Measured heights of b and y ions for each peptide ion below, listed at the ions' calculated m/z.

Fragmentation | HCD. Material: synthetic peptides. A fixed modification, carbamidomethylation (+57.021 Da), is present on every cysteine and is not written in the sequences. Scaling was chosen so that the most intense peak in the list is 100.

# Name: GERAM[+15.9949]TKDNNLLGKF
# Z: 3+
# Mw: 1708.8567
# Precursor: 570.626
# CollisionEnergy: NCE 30
#m/z,Height (%),Ion
166.086,100,y1
187.071,19,b2
294.181,58,y2
343.172,19,b3
351.203,100,y3
453.211,23,b8^2+
464.287,52,y4
510.232,29,b9^2+
561.245,39,b5
567.254,77,b10^2+
577.371,23,y5
623.796,100,b11^2+
648.834,19,y11^2+
662.293,45,b6
680.338,61,b12^2+
708.849,61,b13^2+
772.896,68,b14^2+
790.388,39,b7
805.457,13,y7
920.484,45,y8

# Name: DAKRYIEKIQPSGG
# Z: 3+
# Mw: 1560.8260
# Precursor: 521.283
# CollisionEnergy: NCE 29
#m/z,Height (%),Ion
133.061,86,y2
187.071,21,b2
220.093,29,y3
317.146,86,y4
471.267,21,b4
502.780,21,b8^2+
558.288,21,y6
559.322,21,b9^2+
623.351,100,b10^2+
624.341,21,y11^2+
671.878,21,b11^2+
688.388,43,y12^2+
715.394,50,b12^2+
743.904,7,b13^2+
815.426,21,y8
876.457,14,b7

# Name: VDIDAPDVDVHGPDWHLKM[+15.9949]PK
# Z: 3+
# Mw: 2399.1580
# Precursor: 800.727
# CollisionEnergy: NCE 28
#m/z,Height (%),Ion
215.103,27,b2
244.166,5,y2
328.187,6,b3
391.201,5,y3
443.214,13,b4
478.263,4,y7^2+
514.251,8,b5
519.296,3,y4
612.813,4,y10^2+
632.380,3,y5
681.343,6,y11^2+
730.877,9,y12^2+
788.390,5,y13^2+
837.925,8,y14^2+
895.438,5,y15^2+
943.965,100,y16^2+
955.518,5,y7
979.483,30,y17^2+
1005.489,12,b18^2+
1036.997,45,y18^2+
1093.539,13,y19^2+
1151.052,8,y20^2+
1167.598,3,y9
1224.619,6,y10
1361.678,4,y11

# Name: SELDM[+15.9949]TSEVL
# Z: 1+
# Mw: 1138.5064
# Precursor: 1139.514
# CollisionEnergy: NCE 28
#m/z,Height (%),Ion
217.082,23,b2
330.166,26,b3
445.193,52,b4
592.228,66,b5
693.276,100,b6
695.328,8,y6
780.308,46,b7
909.351,97,b8
1008.419,87,b9

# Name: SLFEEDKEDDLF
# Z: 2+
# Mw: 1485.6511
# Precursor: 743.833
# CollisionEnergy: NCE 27
#m/z,Height (%),Ion
166.086,64,y1
201.123,43,b2
279.170,13,y2
348.192,15,b3
477.234,8,b4
547.238,9,b9^2+
604.751,15,b10^2+
606.277,3,b5
638.267,1,y5
643.775,6,y10^2+
661.293,3,b11^2+
721.304,4,b6
766.362,5,y6
849.399,2,b7
881.389,14,y7
978.441,6,b8
1010.431,26,y8
1093.468,13,b9
1139.474,25,y9
1208.495,100,b10
1286.542,32,y10
1321.579,19,b11

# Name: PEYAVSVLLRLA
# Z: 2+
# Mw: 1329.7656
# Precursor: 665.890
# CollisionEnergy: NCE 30
#m/z,Height (%),Ion
227.103,84,b2
359.240,9,y3
390.166,44,b3
461.203,48,b4
472.324,13,y4
560.271,21,b5
564.824,20,b10^2+
585.408,25,y5
621.366,6,b11^2+
647.304,6,b6
684.477,20,y6
771.509,100,y7
870.577,58,y8
941.614,42,y9
1104.678,72,y10
1233.720,19,y11

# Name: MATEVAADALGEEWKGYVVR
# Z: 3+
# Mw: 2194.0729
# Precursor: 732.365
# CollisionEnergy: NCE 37
#m/z,Height (%),Ion
175.119,43,y1
203.085,43,b2
304.133,15,b3
373.256,7,y3
433.175,7,b4
593.341,56,y5
611.814,26,y10^2+
668.356,12,y11^2+
703.875,15,y12^2+
721.436,43,y6
761.388,11,y13^2+
796.907,15,y14^2+
832.426,18,y15^2+
907.515,44,y7
946.481,8,y17^2+
1036.557,36,y8
1165.600,20,y9
1222.621,100,y10
1335.706,19,y11
1406.743,16,y12
1521.770,16,y13
1592.807,8,y14
1663.844,9,y15